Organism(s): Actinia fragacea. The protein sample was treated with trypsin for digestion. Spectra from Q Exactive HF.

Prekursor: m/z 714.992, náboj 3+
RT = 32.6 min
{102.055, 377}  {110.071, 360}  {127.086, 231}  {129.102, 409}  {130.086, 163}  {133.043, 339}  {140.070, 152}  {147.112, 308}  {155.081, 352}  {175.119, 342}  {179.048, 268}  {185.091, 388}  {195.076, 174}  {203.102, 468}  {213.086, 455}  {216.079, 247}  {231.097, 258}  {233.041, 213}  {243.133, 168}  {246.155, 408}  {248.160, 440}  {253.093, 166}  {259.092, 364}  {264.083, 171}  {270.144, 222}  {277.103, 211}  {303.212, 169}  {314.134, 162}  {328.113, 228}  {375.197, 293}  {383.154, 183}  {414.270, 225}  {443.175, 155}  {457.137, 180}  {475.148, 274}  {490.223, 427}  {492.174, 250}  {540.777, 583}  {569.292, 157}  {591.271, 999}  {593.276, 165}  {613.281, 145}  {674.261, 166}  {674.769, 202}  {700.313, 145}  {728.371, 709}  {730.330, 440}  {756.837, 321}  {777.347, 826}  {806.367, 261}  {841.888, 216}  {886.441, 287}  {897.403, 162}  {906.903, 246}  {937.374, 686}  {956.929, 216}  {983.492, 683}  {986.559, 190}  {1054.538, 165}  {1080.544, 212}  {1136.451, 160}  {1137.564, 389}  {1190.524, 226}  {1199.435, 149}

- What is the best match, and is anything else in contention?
  ETTEAVNHAESMIHDTETK - firm, 99%

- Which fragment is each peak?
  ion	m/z
a2	203.102
b2-H2O	213.086
y2	248.160
y6	730.330
y1-H2O	129.102
a1	102.055
imm H	110.071
y13²⁺	756.837
y1	147.112
y14²⁺	806.367
b2	231.097
y10	1190.524
y17²⁺	956.929
y15²⁺	841.888
y5	593.276
y1-NH3	130.086
y16-H2O²⁺	897.403
b3-H2O	314.134
b4-H2O	443.175
b6-H2O	613.281

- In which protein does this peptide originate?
  Stress-70 protein, mitochondrial-like (LOC116296580, A0A6P8HYV7, Actinia tenebrosa), residues 517 to 535.